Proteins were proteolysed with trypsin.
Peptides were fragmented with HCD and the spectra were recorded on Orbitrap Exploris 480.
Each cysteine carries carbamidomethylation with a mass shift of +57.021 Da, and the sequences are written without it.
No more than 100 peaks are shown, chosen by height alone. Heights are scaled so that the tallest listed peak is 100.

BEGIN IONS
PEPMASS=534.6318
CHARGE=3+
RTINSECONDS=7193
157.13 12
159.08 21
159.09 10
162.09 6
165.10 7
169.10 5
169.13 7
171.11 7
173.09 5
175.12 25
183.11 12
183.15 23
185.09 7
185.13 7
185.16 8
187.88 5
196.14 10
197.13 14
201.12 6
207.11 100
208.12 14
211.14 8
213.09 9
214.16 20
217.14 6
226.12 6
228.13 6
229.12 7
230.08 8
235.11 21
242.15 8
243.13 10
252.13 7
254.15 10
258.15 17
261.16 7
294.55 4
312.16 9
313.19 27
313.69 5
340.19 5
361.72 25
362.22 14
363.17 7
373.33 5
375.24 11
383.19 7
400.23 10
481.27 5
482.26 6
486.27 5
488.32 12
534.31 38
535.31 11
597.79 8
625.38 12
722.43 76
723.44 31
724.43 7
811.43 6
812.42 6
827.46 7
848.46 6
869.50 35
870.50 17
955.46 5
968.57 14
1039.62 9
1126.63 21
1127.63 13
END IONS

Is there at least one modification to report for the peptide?
Negative.

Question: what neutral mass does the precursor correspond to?
1600.874 Da, obtained as 3 × (m/z − 1.00728).

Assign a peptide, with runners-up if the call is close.
1. SFQISAVFPHLTVR (secure)

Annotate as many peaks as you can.
207.11 a2, 722.43 y6, 869.50 y7, 723.44 y6 isotope, 313.19 y5++, 361.72 y6++, 175.12 y1, 159.08 internal SA, 235.11 b2, 1126.63 y10, 214.16 internal QI-CO, 258.15 internal SAV, 870.50 y7 isotope, 208.12 a2 isotope, 362.22 y6++ isotope, 968.57 y8, 1127.63 y10 isotope, 625.38 y5, 488.32 y4, 183.11 internal IS-H2O, 375.24 y3, 1039.62 y9, 242.15 internal QI, 363.17 b3, 171.11 internal AV, 201.12 internal IS, 313.69 y5++ isotope

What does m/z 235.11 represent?
m/z 235.11 is due to b2, that is, the first 2 residues (SF), charge 1+.